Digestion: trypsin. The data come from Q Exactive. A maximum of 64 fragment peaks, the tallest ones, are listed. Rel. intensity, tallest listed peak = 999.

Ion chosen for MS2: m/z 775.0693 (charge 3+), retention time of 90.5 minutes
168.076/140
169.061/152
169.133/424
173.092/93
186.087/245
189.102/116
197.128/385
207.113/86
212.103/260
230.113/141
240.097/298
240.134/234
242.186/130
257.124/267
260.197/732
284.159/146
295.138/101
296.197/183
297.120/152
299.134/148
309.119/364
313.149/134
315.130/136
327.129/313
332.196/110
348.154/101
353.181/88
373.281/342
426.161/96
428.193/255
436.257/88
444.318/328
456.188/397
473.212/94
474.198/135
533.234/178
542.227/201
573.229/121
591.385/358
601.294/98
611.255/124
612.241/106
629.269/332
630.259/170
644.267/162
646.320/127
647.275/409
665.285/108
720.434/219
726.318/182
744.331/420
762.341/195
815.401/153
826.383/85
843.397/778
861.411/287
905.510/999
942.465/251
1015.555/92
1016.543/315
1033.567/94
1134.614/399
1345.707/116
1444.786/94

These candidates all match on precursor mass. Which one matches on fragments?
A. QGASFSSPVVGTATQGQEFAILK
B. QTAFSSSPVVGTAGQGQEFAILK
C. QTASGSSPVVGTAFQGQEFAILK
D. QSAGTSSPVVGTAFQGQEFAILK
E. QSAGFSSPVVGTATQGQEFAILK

Candidate A. Matches (b and y ions) = 14 for A, 9 for B, 10 for C, 9 for D and 12 for E.

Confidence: almost certain
Labelled peaks: 168.08 b2-H2O, 169.06 b2-NH3, 169.13 int. PV-CO, 173.09 int. TA, 186.09 b2, 197.13 int. PV, 212.10 int. TQ-H2O, 230.11 int. TQ, 240.10 b3-NH3, 242.19 y2-H2O, 257.12 b3, 260.20 y2, 284.16 int. SPV, 296.20 y5²⁺, 297.12 int. GQE-H2O, 315.13 int. GQE, 327.13 b4-NH3, 332.20 int. FAI, 348.15 int. EFA, 373.28 y3, 444.32 y4, 473.21 b5-H2O, 474.20 b5-NH3, 591.39 y5, 647.28 b7-H2O, 665.29 b7, 720.43 y6, 744.33 b8-H2O, 762.34 b8, 843.40 b9-H2O, 861.41 b9, 905.51 y8, 942.47 b10-H2O, 1015.56 y9-H2O, 1016.54 y9-NH3, 1033.57 y9, 1134.61 y10, 1345.71 y13-H2O, 1444.79 y14-H2O